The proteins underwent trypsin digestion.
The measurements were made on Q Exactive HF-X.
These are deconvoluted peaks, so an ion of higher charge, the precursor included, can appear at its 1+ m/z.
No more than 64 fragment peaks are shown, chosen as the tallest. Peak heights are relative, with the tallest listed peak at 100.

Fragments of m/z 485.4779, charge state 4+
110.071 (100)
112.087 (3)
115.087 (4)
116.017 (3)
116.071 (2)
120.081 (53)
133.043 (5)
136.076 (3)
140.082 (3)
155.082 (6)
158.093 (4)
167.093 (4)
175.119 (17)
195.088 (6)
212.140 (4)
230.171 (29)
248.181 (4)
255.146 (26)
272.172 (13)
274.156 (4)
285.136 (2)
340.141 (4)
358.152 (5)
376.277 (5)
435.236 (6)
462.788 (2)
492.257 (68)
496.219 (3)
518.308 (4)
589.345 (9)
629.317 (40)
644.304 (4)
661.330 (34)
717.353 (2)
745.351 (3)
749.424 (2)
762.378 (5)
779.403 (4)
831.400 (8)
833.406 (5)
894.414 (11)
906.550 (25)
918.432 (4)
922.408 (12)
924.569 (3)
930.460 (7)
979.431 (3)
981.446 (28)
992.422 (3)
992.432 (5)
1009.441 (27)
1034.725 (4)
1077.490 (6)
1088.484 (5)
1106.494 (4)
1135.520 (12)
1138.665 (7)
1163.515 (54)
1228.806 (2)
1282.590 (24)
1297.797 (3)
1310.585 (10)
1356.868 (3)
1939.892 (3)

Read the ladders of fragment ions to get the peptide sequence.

Taking the precursor at m/z 485.4779 with its charge of 4+, we get a neutral mass of 1937.882 Da.

The y series goes from the C-terminus, and its starting value is water plus a proton (19.018):
y1 175.119: +156.101 = R
y2 272.172: +97.053 = P
y3 435.236: +163.064 = Y
y4 492.257: +57.021 = G
y5 629.317: +137.060 = H
y7 833.406: +204.089 = a gap (could be F + G, in either order)
y8 930.460: +97.054 = P
Last y -> MH+ (whole peptide): 1008.43 = a stretch that the mass alone does not identify

b-ion series, N-terminus onward, starting at 1.007 (a proton):
b? 661.330: +660.323 = a stretch that the mass alone does not identify
b? 762.378: +101.048 = T
b? 922.408: +160.030 = C(+57.02)
b? 1009.441: +87.033 = S
b? 1106.494: +97.053 = P
b? 1163.515: +57.021 = G
b? 1310.585: +147.070 = F

These singly charged ions give only part of the sequence: (660.323 Da)TC[Carbamidomethyl]SPGFHGYPR.

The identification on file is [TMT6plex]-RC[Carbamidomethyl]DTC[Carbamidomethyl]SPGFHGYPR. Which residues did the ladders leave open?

Gap 660.323 -> [TMT6plex]-RC[Carbamidomethyl]D (660.322)
Calculated mass 1937.883 Da; observed 1937.882 Da.

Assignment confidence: 0.99
Explained peaks: y1+ at 175.12, y2+ at 272.17, y3+ at 435.24, y4+ at 492.26, y5+ at 629.32, y7+ at 833.41, y8+ at 930.46, b3+ at 661.33, b4+ at 762.38, b5+ at 922.41, b6+ at 1009.44, b7+ at 1106.49, b8+ at 1163.52, b9+ at 1310.59, y1-NH3+ at 158.09, y2-NH3+ at 255.15, b3-NH3+ at 644.30, b4-NH3+ at 745.35, b6-NH3+ at 992.42, b6-H2O++ at 496.22, b7-H2O+ at 1088.48, a2+ at 518.31, a5+ at 894.41, a6+ at 981.45, a8+ at 1135.52, a9+ at 1282.59, PG internal at 155.08, HG-CO internal at 167.09, HG internal at 195.09, FH internal at 285.14, HGY internal at 358.15, imm(H) at 110.07, imm(R-NH3) at 112.09, imm(F) at 120.08, imm(C(cam)) at 133.04, imm(Y) at 136.08, whole tag at 230.17